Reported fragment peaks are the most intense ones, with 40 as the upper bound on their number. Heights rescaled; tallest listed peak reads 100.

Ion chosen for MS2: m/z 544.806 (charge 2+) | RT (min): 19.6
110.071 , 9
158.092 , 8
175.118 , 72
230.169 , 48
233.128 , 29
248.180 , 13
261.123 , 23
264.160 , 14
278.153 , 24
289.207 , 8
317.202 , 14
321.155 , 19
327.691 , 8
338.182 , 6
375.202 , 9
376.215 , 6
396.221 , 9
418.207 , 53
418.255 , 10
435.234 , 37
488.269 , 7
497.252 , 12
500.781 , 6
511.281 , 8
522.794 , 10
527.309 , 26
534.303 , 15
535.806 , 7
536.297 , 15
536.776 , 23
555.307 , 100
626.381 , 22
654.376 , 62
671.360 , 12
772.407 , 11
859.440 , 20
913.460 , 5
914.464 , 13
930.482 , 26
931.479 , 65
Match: [TMT6plex]-STHVPYR (firm)
Backbone bonds with an ion: 6 of 6
Order not fixed by the main ion series: none
Fragment assignments:
175.118 y1+
338.182 y2+
435.234 y3+
534.303 y4+
671.360 y5+
772.407 y6+
317.202 b1+
555.307 b3+
654.376 b4+
327.691 b4++
376.215 b5++
158.092 y1-NH3+
321.155 y2-NH3+
418.207 y3-NH3+
289.207 a1+
527.309 a3+
626.381 a4+
233.128 internal-PY-CO
261.123 internal-PY
497.252 internal-HVPY
110.071 imm H
230.169 cleaved tag

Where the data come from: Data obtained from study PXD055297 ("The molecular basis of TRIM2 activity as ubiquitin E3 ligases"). Species listed for the study: Homo sapiens and Mus musculus. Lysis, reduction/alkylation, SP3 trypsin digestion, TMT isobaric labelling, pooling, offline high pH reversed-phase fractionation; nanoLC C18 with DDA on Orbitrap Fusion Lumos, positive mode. Experimental condition: method: TMT isobaric labelling, high pH reversed-phase fractionation, nanoLC-MS/MS DDA; fraction: fraction 7. The peptides come from proteins digested with trypsin. The technique used to fragment the peptides was HCD.